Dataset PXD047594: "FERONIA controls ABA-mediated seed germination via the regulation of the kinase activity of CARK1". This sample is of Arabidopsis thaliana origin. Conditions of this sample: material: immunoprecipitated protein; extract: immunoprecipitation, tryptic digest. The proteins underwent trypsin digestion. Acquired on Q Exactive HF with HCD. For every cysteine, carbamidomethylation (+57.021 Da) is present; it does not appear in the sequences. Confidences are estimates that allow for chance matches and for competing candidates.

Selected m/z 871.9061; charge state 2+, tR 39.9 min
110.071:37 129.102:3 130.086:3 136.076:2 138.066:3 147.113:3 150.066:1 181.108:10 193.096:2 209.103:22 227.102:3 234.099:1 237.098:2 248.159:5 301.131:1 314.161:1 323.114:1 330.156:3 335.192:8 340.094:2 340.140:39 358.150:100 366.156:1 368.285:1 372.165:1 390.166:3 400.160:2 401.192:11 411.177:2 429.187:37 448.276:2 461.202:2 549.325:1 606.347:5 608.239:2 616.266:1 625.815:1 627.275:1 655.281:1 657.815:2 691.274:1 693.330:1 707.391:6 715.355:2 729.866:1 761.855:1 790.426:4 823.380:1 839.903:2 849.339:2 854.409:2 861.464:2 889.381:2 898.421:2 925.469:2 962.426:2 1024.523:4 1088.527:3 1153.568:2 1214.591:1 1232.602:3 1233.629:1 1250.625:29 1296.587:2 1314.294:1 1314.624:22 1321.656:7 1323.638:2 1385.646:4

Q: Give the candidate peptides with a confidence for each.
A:
1) GYHAPEYAM[+15.9949]TGTLSTK [99%]

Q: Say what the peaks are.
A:
* 358.150 = b3+
* 340.140 = b3-H2O+
* 110.071 = H immonium
* 429.187 = b4+
* 1250.625 = y12-CH4SO+
* 209.103 = int. HA
* 1314.624 = y12+
* 401.192 = a4+
* 181.108 = int. HA-CO
* 335.192 = y3+
* 1321.656 = y13-CH4SO+
* 707.391 = y7+
* 606.347 = y6+
* 248.159 = y2+
* 1385.646 = y13+
* 790.426 = y8-CH4SO+
* 1024.523 = y10-CH4SO+
* 129.102 = y1-H2O+
* 147.113 = y1+
* 390.166 = int. PEY
* 130.086 = y1-NH3+
* 227.102 = int. PE
* 330.156 = a3+
* 1088.527 = y10+
* 861.464 = y9-CH4SO+
* 925.469 = y9+
* 839.903 = precursor-CH4SO++
* 657.815 = y12++
* 448.276 = y4+
* 1153.568 = y11-CH4SO+
* 461.202 = int. APEY
* 608.239 = int. PEYAM[+15.9949]
* 889.381 = b8+
* 193.096 = a2+
* 411.177 = b4-H2O+
* 136.076 = Y immonium
* 693.330 = y13++
* 655.281 = b6+
* 549.325 = y5+
* 761.855 = y14++
* 625.815 = y12-CH4SO++
* 729.866 = y14-CH4SO++
* 301.131 = int. YH
* 372.165 = int. YHA

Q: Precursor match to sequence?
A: The calculated m/z is 871.9063, so the error is -0.3 ppm.

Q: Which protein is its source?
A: Receptor-like cytoplasmic kinase 1 (CARK1, Q9LUT0), residues 241 to 256.

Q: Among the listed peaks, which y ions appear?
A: y1, y2, y3, y4, y5, y6, y7, y9, y10, y12, y13 and y14.

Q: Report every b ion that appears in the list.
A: b3, b4, b6 and b8.